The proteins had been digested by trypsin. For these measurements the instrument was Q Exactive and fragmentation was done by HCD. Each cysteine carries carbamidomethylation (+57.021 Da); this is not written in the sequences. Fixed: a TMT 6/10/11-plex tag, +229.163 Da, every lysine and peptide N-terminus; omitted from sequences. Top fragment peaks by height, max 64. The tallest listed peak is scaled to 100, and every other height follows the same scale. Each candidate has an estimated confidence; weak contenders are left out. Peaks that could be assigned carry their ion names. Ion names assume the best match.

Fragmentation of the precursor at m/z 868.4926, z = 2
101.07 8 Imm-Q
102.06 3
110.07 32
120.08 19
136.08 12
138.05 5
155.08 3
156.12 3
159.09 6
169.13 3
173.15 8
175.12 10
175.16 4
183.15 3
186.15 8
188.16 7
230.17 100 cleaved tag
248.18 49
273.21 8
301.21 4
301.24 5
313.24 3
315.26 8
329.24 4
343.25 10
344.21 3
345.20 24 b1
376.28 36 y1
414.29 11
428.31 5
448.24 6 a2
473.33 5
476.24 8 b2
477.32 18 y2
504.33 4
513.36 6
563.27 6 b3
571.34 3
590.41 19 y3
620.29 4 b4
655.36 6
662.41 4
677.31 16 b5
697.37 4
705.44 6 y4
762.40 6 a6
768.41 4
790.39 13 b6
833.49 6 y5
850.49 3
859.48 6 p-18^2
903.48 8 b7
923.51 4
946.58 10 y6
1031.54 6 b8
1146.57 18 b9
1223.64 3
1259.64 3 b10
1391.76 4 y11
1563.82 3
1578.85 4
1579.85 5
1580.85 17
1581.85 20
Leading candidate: DMSGGILQDITK
Posterior probability: 90%
Runners-up: none found
Modifications: only the fixed ones
Calculated mass: 1734.9592 Da
Precursor mass error: +6.6 ppm
Bonds covered: 11 of 11
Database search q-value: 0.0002